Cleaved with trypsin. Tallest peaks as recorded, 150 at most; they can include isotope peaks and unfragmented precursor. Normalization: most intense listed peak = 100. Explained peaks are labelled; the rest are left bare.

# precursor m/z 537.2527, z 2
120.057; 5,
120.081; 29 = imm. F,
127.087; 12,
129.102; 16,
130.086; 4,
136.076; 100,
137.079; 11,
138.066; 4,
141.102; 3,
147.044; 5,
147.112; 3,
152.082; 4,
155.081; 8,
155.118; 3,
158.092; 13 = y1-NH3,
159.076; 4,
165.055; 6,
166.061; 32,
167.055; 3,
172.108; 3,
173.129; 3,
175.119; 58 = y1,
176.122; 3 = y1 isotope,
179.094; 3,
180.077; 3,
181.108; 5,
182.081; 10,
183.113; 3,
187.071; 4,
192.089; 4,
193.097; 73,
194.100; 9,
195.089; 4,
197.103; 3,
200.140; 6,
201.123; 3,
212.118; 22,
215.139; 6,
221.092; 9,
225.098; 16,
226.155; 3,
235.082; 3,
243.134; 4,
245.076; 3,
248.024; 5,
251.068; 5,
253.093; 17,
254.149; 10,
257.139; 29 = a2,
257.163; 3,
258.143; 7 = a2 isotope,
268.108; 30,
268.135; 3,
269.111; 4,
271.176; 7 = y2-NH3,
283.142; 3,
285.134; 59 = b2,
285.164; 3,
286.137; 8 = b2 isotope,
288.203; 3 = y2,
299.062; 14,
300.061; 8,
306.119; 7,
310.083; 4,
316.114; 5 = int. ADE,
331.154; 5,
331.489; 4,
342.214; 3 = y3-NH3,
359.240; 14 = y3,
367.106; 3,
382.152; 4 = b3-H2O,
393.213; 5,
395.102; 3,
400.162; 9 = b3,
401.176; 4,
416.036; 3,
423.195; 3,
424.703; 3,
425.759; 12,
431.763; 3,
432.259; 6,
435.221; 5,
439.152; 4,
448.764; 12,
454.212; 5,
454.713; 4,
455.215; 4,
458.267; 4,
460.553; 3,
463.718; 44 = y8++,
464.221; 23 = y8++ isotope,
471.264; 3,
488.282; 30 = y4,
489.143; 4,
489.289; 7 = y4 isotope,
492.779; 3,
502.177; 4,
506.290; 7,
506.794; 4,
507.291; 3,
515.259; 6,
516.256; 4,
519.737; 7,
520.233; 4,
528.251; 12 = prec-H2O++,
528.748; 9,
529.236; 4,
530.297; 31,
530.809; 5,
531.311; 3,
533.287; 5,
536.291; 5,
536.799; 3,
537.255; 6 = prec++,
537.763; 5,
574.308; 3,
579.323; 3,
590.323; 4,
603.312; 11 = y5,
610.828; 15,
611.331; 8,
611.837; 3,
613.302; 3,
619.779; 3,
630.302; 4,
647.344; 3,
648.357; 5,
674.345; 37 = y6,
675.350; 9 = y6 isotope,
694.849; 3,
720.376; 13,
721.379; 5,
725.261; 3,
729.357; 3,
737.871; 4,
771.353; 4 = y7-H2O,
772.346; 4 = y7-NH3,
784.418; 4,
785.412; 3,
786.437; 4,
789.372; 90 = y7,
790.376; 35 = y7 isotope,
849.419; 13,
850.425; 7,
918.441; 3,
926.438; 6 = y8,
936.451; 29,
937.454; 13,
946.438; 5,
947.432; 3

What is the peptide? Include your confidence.
FHDADEALR, probability 99%

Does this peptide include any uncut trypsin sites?
Zero missed sites.

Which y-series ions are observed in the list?
y1, y2, y3, y4, y5, y6, y7 and y8.

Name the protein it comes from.
CMGC/MAPK protein kinase (PTSG_06575, F2UG75, Salpingoeca rosetta), residues 149 to 157.